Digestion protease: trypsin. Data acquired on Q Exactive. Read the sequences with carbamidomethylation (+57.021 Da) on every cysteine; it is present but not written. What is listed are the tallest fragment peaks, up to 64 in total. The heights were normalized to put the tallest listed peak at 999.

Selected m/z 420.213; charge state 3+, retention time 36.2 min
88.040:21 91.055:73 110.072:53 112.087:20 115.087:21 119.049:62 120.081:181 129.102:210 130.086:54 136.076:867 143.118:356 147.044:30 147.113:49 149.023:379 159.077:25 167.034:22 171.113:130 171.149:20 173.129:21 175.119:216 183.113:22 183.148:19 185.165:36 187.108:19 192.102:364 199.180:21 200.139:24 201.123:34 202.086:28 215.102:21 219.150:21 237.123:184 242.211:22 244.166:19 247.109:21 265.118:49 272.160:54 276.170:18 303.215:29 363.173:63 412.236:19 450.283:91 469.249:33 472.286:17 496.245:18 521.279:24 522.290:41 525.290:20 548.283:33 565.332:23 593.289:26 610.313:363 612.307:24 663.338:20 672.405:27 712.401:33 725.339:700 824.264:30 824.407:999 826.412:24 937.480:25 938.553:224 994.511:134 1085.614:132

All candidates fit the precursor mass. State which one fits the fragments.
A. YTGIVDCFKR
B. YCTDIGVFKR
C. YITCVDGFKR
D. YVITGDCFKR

A, that is, YTGIVDCFKR. How many b and y ions match? 11 for A, 4 for B, 4 for C and 7 for D.

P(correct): 0.99
Fragment matches:
  88.040 imm. D
  112.087 imm. R-NH3
  120.081 imm. F
  136.076 imm. Y
  143.118 internal GI-CO
  159.077 internal TG
  171.113 internal GI
  175.119 y1
  187.108 internal VD-CO
  215.102 internal VD
  237.123 a2
  247.109 b2-H2O
  265.118 b2
  272.160 internal TGI
  276.170 internal FK
  303.215 y2
  363.173 y5^2+
  450.283 y3
  469.249 y7^2+
  548.283 y9^2+
  593.289 y4-NH3
  610.313 y4
  725.339 y5
  824.407 y6
  994.511 y8